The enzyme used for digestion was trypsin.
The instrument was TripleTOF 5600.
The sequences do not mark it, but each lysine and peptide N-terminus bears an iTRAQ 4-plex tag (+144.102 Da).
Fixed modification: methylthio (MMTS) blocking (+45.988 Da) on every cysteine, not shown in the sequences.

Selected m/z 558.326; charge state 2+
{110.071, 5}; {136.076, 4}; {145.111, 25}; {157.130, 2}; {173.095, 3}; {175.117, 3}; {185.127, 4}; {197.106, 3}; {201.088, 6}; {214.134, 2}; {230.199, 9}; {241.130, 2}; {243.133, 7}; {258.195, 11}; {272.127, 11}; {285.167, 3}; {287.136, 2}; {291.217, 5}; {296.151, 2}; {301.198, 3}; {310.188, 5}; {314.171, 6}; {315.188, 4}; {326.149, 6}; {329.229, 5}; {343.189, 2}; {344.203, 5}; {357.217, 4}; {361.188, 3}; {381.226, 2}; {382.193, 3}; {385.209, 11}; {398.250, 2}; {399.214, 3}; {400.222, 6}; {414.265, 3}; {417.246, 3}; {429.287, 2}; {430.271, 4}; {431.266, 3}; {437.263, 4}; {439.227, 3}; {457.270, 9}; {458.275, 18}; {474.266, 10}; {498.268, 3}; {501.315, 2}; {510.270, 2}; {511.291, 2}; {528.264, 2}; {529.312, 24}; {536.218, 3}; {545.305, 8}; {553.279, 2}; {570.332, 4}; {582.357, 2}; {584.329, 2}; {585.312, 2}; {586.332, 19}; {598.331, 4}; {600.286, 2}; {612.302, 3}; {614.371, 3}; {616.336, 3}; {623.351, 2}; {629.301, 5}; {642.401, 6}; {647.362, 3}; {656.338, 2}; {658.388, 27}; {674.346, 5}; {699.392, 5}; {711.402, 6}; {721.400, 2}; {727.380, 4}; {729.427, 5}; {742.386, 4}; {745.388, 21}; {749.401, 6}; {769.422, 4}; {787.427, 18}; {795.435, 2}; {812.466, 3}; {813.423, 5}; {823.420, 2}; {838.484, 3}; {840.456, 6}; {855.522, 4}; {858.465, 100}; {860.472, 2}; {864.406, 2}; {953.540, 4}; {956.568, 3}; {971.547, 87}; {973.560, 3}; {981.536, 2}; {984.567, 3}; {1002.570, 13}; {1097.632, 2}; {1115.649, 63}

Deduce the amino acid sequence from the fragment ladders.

The precursor at m/z 558.326 with charge 2+ has a neutral mass of 1114.637 Da.

The y-ion series, read from the C-terminus, with a start of 19.018 (water plus a proton):
y 417.246: +398.228 = a gap, left open
y 474.266: +57.020 = G
y 658.388: +184.122 = a gap that could be A + L/I
y 787.427: +129.039 = E
y 858.465: +71.038 = A
Gap from the last y ion to MH+: 257.18 = L/I with the terminal +144.10

Stepping through the b ions from the N-terminus, beginning from a proton (1.007):
b1 258.195: +257.188 = L/I with the terminal +144.10
b2 329.229: +71.034 = A
b3 458.275: +129.046 = E
b4 529.312: +71.037 = A
b5 642.401: +113.089 = L/I
b7 855.522: +213.121 = a gap that could be G + R, or N + V
b8 984.567: +129.045 = E
MH+ - H2O - last b ion: 113.07 = L/I

From b 855.522, y 417.246 and the neutral mass: 156.12 = R

Answer: the peptide is IAEAIGREL, with calculated mass 1114.647 Da. The masses do not tell L from I, so that choice is not read from the ladders.

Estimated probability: 99%
Peak identities: cleaved tag = 145.111, a1+ = 230.199, y2-H2O+ = 243.133, b1+ = 258.195, int(AEA) = 272.127, int(EAI) = 314.171, b2+ = 329.229, y7-H2O++ = 385.209, int(AIGR) = 398.250, y3-NH3+ = 400.222, y3+ = 417.246, a3+ = 430.271, b3+ = 458.275, y4+ = 474.266, a4+ = 501.315, b4-H2O+ = 511.291, b4+ = 529.312, y5-NH3+ = 570.332, b5+ = 642.401, y6+ = 658.388, y7-H2O+ = 769.422, y7+ = 787.427, b7-NH3+ = 838.484, y8-H2O+ = 840.456, b7+ = 855.522, y8+ = 858.465, a8+ = 956.568, b8+ = 984.567